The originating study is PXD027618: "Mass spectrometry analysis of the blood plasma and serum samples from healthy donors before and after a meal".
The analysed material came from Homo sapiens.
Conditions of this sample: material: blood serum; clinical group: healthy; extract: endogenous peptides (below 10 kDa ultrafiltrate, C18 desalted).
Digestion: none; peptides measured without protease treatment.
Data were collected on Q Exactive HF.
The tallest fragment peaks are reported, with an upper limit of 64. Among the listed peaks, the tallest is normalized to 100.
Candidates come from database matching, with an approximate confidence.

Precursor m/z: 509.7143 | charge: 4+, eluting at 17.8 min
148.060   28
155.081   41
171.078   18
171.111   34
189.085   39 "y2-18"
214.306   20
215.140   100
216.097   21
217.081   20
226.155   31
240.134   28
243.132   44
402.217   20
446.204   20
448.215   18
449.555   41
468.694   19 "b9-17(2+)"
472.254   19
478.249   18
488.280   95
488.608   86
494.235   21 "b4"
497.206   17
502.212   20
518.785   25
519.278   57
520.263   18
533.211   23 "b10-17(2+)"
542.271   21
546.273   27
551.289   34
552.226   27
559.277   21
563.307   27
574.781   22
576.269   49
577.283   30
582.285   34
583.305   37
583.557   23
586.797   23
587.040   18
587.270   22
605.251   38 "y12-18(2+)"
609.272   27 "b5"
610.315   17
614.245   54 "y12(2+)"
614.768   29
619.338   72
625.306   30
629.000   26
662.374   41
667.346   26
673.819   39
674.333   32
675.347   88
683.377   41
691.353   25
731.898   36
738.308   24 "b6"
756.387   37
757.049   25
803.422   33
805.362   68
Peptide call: YKMADEAGSEADHEGTHST (tentative)
Observed mass: 2034.828 Da